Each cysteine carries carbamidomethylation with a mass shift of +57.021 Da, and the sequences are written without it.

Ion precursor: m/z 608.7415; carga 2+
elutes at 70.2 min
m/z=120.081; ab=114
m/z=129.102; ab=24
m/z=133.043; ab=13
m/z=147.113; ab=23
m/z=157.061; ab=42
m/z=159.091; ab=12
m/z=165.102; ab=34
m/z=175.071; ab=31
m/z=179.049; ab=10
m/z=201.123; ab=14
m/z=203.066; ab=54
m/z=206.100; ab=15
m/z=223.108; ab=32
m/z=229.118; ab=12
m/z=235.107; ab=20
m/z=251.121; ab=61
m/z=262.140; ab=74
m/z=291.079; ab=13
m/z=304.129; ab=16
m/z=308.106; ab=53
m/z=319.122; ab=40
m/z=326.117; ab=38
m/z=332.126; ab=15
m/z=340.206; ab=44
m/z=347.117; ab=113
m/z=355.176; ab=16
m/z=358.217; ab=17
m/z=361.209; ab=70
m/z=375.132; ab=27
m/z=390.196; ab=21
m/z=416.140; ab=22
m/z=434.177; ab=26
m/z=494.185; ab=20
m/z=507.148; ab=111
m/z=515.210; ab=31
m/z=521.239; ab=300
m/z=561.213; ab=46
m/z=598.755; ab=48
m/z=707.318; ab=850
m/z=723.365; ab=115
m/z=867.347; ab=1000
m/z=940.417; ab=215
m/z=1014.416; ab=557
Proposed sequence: SDFCWCVDK [very strong]
Mods: only the fixed ones
Calculated mass: 1215.4689 Da
Precursor mass error: -0.4 ppm
Cleavages seen: 7 of 8
Protein match: Nidogen-2 (NID2, Q14112)
Location: 1058-1066
Measured neutral mass: 1215.468 Da
Stretches of unproven order: S1-D2
Identified fragments: imm F at 120.081, y1-H2O at 129.102, imm C(cam) at 133.043, y1 at 147.113, imm W at 159.091, a2 at 175.071, b2 at 203.066, y2 at 262.140, int. FC at 308.106, int. CW-CO at 319.122, b3-H2O at 332.126, int. CW at 347.117, y3 at 361.209, int. CVD at 375.132, y6++ at 434.177, int. FCW at 494.185, int. CWC at 507.148, y4 at 521.239, int. WCVD at 561.213, y5 at 707.318, y6 at 867.347, y7 at 1014.416

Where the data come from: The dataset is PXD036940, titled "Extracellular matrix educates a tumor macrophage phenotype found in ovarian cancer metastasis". Biological source: Homo sapiens. The study asks whether the tumor extracellular matrix directly educates tumor-associated macrophage phenotypes in ovarian cancer omental metastasis. Patient metastatic tissues were decellularized, and their ECM composition was profiled by ECM-focused proteomics; these profiles were grouped into ECM composition groups and related to disease score and immune cell counts. Monocytes were then cultured on the decellularized tissues. Experimental condition: clinical group: ovarian cancer metastasis; extract: ECM enrichment, urea solubilization, trypsin digest. The enzyme used for digestion was trypsin. Which instrument? Q Exactive.